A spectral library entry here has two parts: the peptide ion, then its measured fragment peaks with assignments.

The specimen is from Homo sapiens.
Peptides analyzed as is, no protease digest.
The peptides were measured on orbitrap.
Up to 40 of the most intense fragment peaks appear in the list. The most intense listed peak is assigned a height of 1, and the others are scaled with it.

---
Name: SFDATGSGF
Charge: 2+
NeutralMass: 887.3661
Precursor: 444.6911
mz: [72.082,73.048,74.061,84.045,84.081,86.097,91.058,120.081,126.056,129.103,136.076,138.055,139.125,144.066,149.045,158.093,162.091,166.087,167.056,177.103,186.076,207.113,223.068,223.108,225.044,235.108,263.103,341.020,342.998,349.152,350.135,359.029,367.273,409.293,427.304,429.090,899.389,925.424,1015.418,1128.501]
h: [0.131,0.032,0.038,0.039,0.051,0.198,0.212,0.470,0.071,0.032,0.028,0.077,0.057,0.081,0.024,0.024,0.025,0.406,0.188,0.082,0.040,0.306,0.026,0.194,0.044,0.072,0.025,0.043,0.033,0.068,0.112,1.000,0.042,0.161,0.243,0.047,0.029,0.029,0.071,0.070]
label: [null,null,"immonium T",null,null,null,null,"immonium F",null,null,null,null,null,null,null,null,null,"y1",null,null,null,"a2",null,"y2",null,"b2",null,null,null,"y4-H2O","b3",null,null,null,null,null,null,null,null,null]
Assignment confidence: almost certain

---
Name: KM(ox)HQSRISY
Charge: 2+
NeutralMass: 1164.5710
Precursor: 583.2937
mz: [84.081,110.072,129.103,177.102,182.081,184.108,195.113,212.140,216.711,221.103,243.100,259.109,266.125,269.113,276.138,349.201,446.230,460.755,461.242,478.736,492.233,492.755,502.261,509.259,538.298,542.289,625.326,727.385,736.355,753.389,890.447,938.514,973.487,1002.512,1037.482,1038.469,1084.554,1101.583,1148.563,1165.586]
h: [0.255,0.073,0.186,0.014,0.021,0.014,0.031,0.110,0.077,0.018,0.021,0.014,0.019,0.027,0.056,0.016,0.048,0.015,0.015,0.019,0.012,0.012,0.015,0.012,0.012,0.024,0.149,0.018,0.015,0.210,0.854,0.072,0.191,0.039,0.126,0.029,0.094,1.000,0.089,0.930]
label: ["immonium K-NH3","immonium H",null,null,"y1",null,null,"b2-CH4SO",null,null,null,"b2-NH3",null,"y2","b2","b3-CH4SO",null,null,null,null,null,"b8++",null,"int. HQSR","y4",null,"y5",null,"y6-NH3","y6","y7",null,"y8-CH4SO",null,"y8",null,null,null,null,null]
Assignment confidence: almost certain

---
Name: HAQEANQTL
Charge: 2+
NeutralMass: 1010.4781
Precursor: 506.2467
mz: [70.066,72.082,74.061,84.045,84.082,86.097,87.056,91.058,101.072,102.056,110.072,129.103,132.103,136.076,166.053,173.092,201.088,209.104,218.854,233.151,246.124,269.125,301.057,319.153,326.147,333.106,337.162,371.168,390.678,400.670,419.997,466.207,488.738,537.243,651.284,668.313,743.348,762.324,779.344,959.422]
h: [0.283,0.545,0.651,0.391,0.740,0.756,0.213,0.128,0.200,0.135,0.847,1.000,0.412,0.124,0.097,0.119,0.134,0.319,0.091,0.607,0.110,0.128,0.099,0.111,0.178,0.142,0.114,0.135,0.124,0.123,0.957,0.491,0.135,0.587,0.653,0.196,0.104,0.106,0.433,0.209]
label: [null,null,"immonium T","immonium E-H2O",null,"immonium L/I","immonium N",null,"immonium Q","immonium E","immonium H",null,"y1",null,null,"int. EA-CO","int. EA","b2",null,"y2",null,"b5++",null,"b3-H2O","b6++",null,"b3",null,null,null,null,"b4",null,"b5","b6",null,null,"b7-NH3","b7",null]
Assignment confidence: almost certain

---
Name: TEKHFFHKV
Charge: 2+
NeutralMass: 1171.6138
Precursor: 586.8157
mz: [84.082,110.072,126.056,129.103,138.056,144.066,147.113,168.066,186.077,203.103,204.087,229.155,231.098,231.124,240.135,246.182,266.161,285.135,383.241,432.204,460.198,478.241,530.312,560.299,569.263,643.320,677.380,697.357,790.382,814.440,825.443,899.453,905.401,927.450,942.529,969.404,1055.544,1073.556,1154.613,1172.626]
h: [0.258,0.134,0.120,1.000,0.141,0.060,0.045,0.088,0.099,0.187,0.089,0.055,0.102,0.142,0.080,0.299,0.173,0.139,0.115,0.144,0.040,0.230,0.101,0.175,0.098,0.051,0.170,0.433,0.053,0.444,0.336,0.089,0.039,0.324,0.311,0.040,0.533,0.270,0.115,0.715]
label: ["immonium K-NH3","immonium H",null,null,null,null,null,null,null,"a2",null,"y2-NH3","b2",null,null,"y2",null,null,"y3","int. HFF",null,"b4-H2O","y4","int. KHFF","int. HFFH","b5","y5",null,"b6","y6",null,"a7",null,"b7","y7",null,"b8",null,null,"precursor"]
Assignment confidence: almost certain

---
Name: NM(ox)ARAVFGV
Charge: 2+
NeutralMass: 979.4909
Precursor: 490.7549
mz: [70.063,72.082,84.046,84.082,86.097,101.072,110.072,118.087,120.082,129.103,132.102,157.134,175.108,185.165,203.140,205.098,213.161,316.171,494.238,565.272,567.333,607.321,631.337,636.312,659.332,678.366,706.399,719.424,749.401,751.414,767.405,777.425,806.396,848.462,863.428,867.484,880.494,995.536,1012.562,1123.595]
h: [0.073,0.749,0.108,0.093,1.000,0.114,0.049,0.107,0.247,0.196,0.425,0.129,0.166,0.277,0.128,0.051,0.097,0.059,0.099,0.122,0.067,0.104,0.054,0.088,0.134,0.082,0.103,0.083,0.102,0.054,0.153,0.250,0.062,0.130,0.066,0.099,0.057,0.216,0.105,0.145]
label: [null,"immonium V",null,null,null,null,null,"y1","immonium F",null,null,null,"y2",null,null,null,null,null,null,null,null,null,"a6",null,"b6",null,null,"y7",null,null,null,null,"b7",null,"b8",null,null,null,null,null]
Assignment confidence: almost certain

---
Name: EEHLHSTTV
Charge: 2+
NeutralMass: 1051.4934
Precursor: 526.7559
mz: [74.060,84.045,84.081,86.097,102.056,110.072,118.087,129.103,166.054,171.078,201.123,218.860,219.135,231.098,235.121,251.152,314.646,374.673,378.143,390.677,396.153,428.192,458.230,491.228,509.242,600.295,628.283,715.320,794.409,798.350,801.393,816.375,863.363,881.391,899.402,915.455,917.408,934.415,1034.497,1051.522]
h: [0.244,0.076,0.253,0.191,0.101,0.431,0.215,0.299,0.104,0.080,0.105,0.081,0.462,0.099,0.181,0.088,0.101,0.119,0.147,0.129,0.139,0.093,0.125,0.192,0.227,0.097,0.228,0.251,0.073,0.586,0.078,0.330,0.392,0.465,0.580,0.192,0.259,0.090,0.520,1.000]
label: ["immonium T","immonium E-H2O",null,"immonium L/I","a1","immonium H","y1",null,null,null,"y2-H2O",null,"y2","a2",null,null,"b5-H2O++",null,"b3-H2O",null,"b3",null,null,"b4-H2O","b4",null,"b5-H2O","b6-H2O",null,null,null,null,null,null,null,null,"b8-H2O",null,null,null]
Assignment confidence: almost certain